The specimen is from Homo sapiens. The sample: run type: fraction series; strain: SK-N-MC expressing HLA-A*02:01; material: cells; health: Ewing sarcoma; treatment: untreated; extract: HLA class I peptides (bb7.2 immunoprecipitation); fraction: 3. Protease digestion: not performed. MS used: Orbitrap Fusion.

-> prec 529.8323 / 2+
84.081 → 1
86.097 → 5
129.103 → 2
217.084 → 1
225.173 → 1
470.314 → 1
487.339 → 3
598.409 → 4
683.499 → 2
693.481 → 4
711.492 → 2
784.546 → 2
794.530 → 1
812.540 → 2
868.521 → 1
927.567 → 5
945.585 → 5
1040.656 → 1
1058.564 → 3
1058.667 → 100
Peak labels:
1058.667,precursor
927.567,b8
86.097,imm L/I
598.409,b5
693.481,b6-H2O
683.499,a6
711.492,b6
784.546,a7
812.540,b7
84.081,imm K-NH3
470.314,b4
794.530,b7-H2O
Suggested sequence: RILSKLTDI - secure, 98%
Chemical formula: C47H87N13O14
Calculated mass: 1057.6495 Da
Mass error: +0.5 ppm
Intensity explained: 89%
Cleavages seen: 5 of 8
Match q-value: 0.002
Organism: Homo sapiens